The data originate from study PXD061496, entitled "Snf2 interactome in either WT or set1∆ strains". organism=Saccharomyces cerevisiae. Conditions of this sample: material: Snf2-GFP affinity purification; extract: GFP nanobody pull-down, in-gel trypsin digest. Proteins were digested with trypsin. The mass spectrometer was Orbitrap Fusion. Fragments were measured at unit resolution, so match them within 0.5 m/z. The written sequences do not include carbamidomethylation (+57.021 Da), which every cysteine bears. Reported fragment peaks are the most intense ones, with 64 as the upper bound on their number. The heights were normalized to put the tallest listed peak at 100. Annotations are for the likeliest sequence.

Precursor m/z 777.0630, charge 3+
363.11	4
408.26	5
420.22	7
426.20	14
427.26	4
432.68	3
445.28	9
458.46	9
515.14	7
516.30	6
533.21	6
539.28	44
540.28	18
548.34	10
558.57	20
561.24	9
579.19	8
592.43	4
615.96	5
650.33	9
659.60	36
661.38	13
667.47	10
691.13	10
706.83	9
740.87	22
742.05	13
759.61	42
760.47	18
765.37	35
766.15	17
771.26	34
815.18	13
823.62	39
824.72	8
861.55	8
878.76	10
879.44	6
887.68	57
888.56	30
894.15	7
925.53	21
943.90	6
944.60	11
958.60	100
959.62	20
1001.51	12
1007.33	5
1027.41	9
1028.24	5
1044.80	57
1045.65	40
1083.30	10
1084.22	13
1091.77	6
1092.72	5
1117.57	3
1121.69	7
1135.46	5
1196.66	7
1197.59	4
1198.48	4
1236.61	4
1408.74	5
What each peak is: y4 (445.28); y8^2 (458.46); y10^2 (558.57); y11^2 (615.96); y12^2 (659.60); y14^2 (759.61); y15^2 (823.62); y16^2 (887.68); y17^2 (943.90); y19^2 (1044.80); y12-H2O^2 (650.33); y13-H2O^2 (706.83); b4-NH3 (426.20); b5-NH3 (539.28); b11-H2O (1196.66); b20-H2O^2 (1083.30); b16^2 or y16-H2O^2 (878.76); p-H2O^3 (771.26); b5-NH3 isotope (540.28)
Top candidate: QISNLQQSISDAEQRGENALK (almost certain)
Molecular formula: C95H161N31O37
Precursor mass error: +0.1 ppm
Share of listed intensity explained: 44%
Bonds covered: 10 of 20
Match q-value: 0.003
Precursor neutral mass: 2328.167 Da
Residues the ladder does not order: Q1-I2, S3-N4, S8-I9, A12-E13, Q14-E17, N18-K21